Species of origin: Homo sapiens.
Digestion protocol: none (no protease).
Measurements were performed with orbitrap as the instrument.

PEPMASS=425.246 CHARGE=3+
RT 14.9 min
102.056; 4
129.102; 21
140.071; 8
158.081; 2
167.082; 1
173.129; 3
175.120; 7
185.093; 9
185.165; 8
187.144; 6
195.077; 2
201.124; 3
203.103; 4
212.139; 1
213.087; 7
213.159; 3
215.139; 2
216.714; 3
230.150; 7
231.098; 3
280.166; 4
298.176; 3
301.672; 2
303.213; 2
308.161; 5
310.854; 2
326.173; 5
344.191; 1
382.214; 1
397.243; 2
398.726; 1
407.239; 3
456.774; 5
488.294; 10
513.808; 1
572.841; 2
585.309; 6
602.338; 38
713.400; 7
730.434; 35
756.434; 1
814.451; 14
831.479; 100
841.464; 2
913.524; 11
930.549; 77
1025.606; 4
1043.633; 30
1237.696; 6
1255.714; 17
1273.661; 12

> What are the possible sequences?
ETIVTKNGQKR
Certainty: 99%

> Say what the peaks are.
- a1, 102.056
- internal VT-CO, 173.129
- y1, 175.120
- internal IV-CO, 185.165
- internal TI-CO, 187.144
- internal VT, 201.124
- a2, 203.103
- internal TK-H2O, 212.139
- b2-H2O, 213.087
- internal IV, 213.159
- internal TI, 215.139
- internal TK, 230.150
- b2, 231.098
- y5 2+, 301.672
- y2, 303.213
- y8 3+, 310.854
- b3-H2O, 326.173
- internal TKN, 344.191
- y7-H2O 2+, 407.239
- y8-H2O 2+, 456.774
- y4, 488.294
- y9-NH3 2+, 513.808
- y10 2+, 572.841
- y5-NH3, 585.309
- y5, 602.338
- y6-NH3, 713.400
- y6, 730.434
- y7-NH3, 814.451
- y7, 831.479
- y8-NH3, 913.524
- y8, 930.549
- y9, 1043.633